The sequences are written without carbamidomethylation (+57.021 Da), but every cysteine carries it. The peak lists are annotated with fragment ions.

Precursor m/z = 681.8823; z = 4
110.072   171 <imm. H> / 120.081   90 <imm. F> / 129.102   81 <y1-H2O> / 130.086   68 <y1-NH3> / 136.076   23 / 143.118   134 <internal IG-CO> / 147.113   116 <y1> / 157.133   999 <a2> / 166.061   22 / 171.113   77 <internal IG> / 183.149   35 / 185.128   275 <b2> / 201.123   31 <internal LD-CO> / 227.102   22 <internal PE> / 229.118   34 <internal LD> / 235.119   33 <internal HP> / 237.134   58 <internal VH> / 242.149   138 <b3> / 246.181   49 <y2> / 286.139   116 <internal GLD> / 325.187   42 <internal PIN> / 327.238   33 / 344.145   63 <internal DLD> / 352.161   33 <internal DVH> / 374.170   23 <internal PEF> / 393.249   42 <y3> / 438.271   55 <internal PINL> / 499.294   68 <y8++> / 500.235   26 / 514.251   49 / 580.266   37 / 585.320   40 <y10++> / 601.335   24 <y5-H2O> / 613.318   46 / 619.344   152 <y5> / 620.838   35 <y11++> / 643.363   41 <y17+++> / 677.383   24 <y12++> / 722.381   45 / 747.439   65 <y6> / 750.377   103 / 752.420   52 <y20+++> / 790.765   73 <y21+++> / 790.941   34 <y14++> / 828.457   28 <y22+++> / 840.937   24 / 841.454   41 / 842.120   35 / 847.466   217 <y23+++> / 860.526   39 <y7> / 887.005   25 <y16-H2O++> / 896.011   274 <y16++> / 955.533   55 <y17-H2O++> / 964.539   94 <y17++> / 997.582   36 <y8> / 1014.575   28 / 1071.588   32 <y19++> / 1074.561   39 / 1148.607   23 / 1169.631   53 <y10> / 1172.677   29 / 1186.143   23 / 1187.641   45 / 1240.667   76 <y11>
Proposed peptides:
1) AIGLDLDVHPINLIAGDHLKPEFVK (confidence 0.99)
Modifications: none
Theoretical neutral mass: 2723.5010 Da
Precursor error: -0.3 ppm
Cleavages seen: 18 of 24
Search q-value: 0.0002
Protein: glutathione transferase (GSTE4, Q170D1)
Position in protein: 24-48
Organism: Aedes aegypti
Measured neutral mass: 2723.500 Da

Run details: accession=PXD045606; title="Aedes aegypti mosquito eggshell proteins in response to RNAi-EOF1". This sample is of Aedes aegypti aegypti origin. Aedes aegypti females were injected with dsRNA against eggshell organizing factor 1 (EOF1) or a firefly luciferase control, then blood fed. Eggshells from mature follicles were isolated and their proteins compared by proteomics to find proteins changed by EOF1 knockdown. Sample conditions: material: eggshell from mature ovarian follicles; extract: 6 M guanidine hydrochloride extraction, gel band; time: 4 days after blood meal. The protease used was trypsin. Acquisition instrument: Q Exactive Plus.